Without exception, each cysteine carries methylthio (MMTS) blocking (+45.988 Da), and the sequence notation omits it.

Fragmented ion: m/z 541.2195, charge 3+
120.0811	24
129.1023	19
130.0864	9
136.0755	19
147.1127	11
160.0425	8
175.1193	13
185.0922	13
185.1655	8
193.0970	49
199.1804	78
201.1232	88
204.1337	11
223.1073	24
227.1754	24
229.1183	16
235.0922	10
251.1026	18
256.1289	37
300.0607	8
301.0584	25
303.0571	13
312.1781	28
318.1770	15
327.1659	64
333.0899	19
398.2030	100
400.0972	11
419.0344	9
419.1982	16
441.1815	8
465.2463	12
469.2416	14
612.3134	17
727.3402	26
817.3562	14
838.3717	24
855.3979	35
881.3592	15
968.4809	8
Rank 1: DLSYCLSGM(ox)YDHR
Posterior probability: 0.90
Close rivals: n/a
Modified residues: oxidation on M9 | Chemical formula: C67H100N18O23S3 | Monoisotopic mass: 1620.6371 Da | Mass error: -0.3 ppm | Backbone bonds with an ion: 4 of 12 | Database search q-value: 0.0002 | Protein match: Heterogeneous nuclear ribonucleoprotein F (HNRNPF, P52597) | Species: Homo sapiens
Assignments:
ion	m/z
imm Y	136.0755
y1	175.1193
a2	201.1232
b2	229.1183
y2	312.1781
y7 2+	441.1815
y7-CH4SO	817.3562
y7	881.3592
Looks chimeric with: LLQDFFNGK/2 at m/z 541.29, with y1 147.1127, y2 204.1337, b2 227.1754, y3 318.1770, y4 465.2463, y5 612.3134, y6 727.3402, y7 855.3979, y8 968.4809

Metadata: Source species: Homo sapiens. Experimental condition: strain: HEK293T; material: cells (anti-FLAG immunoprecipitate); time: 48 h after transfection. Enzyme: trypsin. Instrument: Q Exactive, HCD.